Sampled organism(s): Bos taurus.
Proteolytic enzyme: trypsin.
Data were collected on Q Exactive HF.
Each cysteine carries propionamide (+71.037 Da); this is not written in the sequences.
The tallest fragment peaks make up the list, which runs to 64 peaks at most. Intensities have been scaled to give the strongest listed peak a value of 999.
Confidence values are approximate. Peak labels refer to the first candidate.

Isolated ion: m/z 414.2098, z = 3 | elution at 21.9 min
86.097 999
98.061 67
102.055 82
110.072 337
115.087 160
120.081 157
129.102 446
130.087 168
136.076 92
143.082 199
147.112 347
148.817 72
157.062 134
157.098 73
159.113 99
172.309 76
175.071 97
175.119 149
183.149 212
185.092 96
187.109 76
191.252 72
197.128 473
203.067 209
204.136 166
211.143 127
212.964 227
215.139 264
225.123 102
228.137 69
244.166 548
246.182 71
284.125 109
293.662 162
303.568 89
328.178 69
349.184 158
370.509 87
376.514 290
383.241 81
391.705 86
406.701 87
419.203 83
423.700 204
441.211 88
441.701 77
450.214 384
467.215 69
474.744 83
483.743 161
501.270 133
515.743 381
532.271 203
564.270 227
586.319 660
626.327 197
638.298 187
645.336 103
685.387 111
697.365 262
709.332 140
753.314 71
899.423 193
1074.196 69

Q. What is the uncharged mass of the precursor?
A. Subtract 1.00728 from the m/z and multiply the result by 3: 1239.608 Da.

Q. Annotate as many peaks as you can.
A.
147.112	y1
204.136	y2
638.298	y5
709.332	y6
423.700	y7 2+
467.215	y8 2+
515.743	y9 2+
564.270	y10 2+
376.514	y10 3+
211.143	b2
129.102	y1-H2O
130.087	y1-NH3
187.109	y2-NH3
645.336	y6-CH4SO
483.743	y9-CH4SO 2+
532.271	y10-CH4SO 2+
183.149	a2
419.203	PPSH internal
86.097	imm. L/I
110.072	imm. H

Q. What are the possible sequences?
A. LPPSHATWM(ox)GK
Chance of being right: 99%